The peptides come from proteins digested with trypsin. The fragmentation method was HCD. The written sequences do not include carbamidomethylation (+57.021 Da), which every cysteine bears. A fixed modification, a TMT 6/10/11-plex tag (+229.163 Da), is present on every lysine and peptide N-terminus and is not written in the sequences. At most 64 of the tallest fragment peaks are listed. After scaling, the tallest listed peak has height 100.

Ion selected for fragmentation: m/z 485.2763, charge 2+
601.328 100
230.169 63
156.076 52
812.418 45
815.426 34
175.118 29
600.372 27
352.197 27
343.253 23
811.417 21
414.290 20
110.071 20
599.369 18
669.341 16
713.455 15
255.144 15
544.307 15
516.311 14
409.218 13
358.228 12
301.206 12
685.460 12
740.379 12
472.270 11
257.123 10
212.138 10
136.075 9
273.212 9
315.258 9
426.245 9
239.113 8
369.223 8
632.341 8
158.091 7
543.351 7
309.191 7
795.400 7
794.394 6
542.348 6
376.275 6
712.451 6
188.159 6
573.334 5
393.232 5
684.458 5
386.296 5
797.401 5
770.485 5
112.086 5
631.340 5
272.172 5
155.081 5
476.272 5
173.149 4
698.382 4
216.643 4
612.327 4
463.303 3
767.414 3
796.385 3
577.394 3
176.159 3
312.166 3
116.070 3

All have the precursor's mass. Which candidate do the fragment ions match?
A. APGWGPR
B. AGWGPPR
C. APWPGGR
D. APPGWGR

B; AGWGPPR. Matches (b and y ions) = 5 for A, 11 for B, 3 for C and 3 for D.

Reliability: very strong
Annotation: 601.328 is b4, 230.169 is tag ion, 175.118 is y1, 352.197 is y3-NH3, 669.341 is y6, 255.144 is y2-NH3, 544.307 is b3, 516.311 is a3, 409.218 is y4-NH3, 358.228 is b2, 301.206 is b1, 273.212 is a1, 426.245 is y4, 369.223 is y3, 158.091 is y1-NH3, 573.334 is a4, 112.086 is imm. R-NH3, 272.172 is y2, 476.272 is parent-H2O^2, 698.382 is b5, 612.327 is y5